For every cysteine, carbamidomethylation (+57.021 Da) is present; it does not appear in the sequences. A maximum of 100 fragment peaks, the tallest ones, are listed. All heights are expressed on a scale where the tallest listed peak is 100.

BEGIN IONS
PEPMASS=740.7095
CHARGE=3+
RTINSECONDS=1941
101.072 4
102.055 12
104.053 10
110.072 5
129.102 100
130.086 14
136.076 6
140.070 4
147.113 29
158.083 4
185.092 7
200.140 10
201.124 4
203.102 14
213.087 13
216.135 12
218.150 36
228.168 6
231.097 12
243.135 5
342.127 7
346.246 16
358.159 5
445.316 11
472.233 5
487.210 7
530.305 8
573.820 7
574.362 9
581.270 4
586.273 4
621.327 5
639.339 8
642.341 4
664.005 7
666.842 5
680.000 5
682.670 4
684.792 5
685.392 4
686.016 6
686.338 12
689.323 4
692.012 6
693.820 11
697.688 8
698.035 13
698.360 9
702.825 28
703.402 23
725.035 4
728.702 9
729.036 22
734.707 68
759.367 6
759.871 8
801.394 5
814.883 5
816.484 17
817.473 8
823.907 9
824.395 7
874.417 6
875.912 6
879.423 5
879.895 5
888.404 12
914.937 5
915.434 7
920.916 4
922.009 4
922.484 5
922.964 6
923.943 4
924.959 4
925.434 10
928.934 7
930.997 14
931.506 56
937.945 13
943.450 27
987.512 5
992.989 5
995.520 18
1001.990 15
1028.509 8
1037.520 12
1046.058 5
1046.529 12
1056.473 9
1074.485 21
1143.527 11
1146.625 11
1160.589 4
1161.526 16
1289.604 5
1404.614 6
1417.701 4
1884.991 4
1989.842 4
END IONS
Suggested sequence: ETEGLRQEMSKDLEEVKAK
Assignment confidence: high, 99%
Formula: C92H158N26O35S
Share of listed intensity explained: 75%
From protein: Apolipoprotein A-I (APOA1, P02647)
Observed mass: 2219.107 Da
Residues whose order the peaks leave open: G4-R6, Q7-E8
Ions assigned:
101.072 immonium Q
102.055 a1
104.053 immonium M
129.102 y1-H2O
130.086 y1-NH3
147.113 y1
200.140 y2-H2O
201.124 y2-NH3
203.102 a2
213.087 b2-H2O
216.135 SK internal
218.150 y2
231.097 b2
243.135 LE internal
342.127 b3-H2O
346.246 y3
358.159 DLE internal
445.316 y4
472.233 b8 2+
530.305 y9 2+
573.820 y10 2+
574.362 y5
581.270 b10 2+
639.339 y11 2+
685.392 y6-H2O
686.338 b6
693.820 b12-H2O 2+
702.825 b12 2+
703.402 y6
734.707 precursor-H2O 3+
759.367 b13 2+
759.871 b13 2+ isotope
814.883 b14-H2O 2+
816.484 y7
879.895 b15-NH3 2+
888.404 b15 2+
922.484 y16-NH3 2+
925.434 b8-H2O
928.934 b16-H2O 2+
930.997 y16 2+
931.506 y8
937.945 b16 2+
943.450 b8
992.989 b17-H2O 2+
995.520 y17 2+
1001.990 b17 2+
1028.509 b18-H2O 2+
1037.520 b18 2+
1046.058 y18 2+
1056.473 b9-H2O
1074.485 b9
1143.527 b10-H2O
1146.625 y10
1161.526 b10
1289.604 b11

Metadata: Sample: Homo sapiens. Proteolysis: trypsin. The spectra were recorded with HCD fragmentation.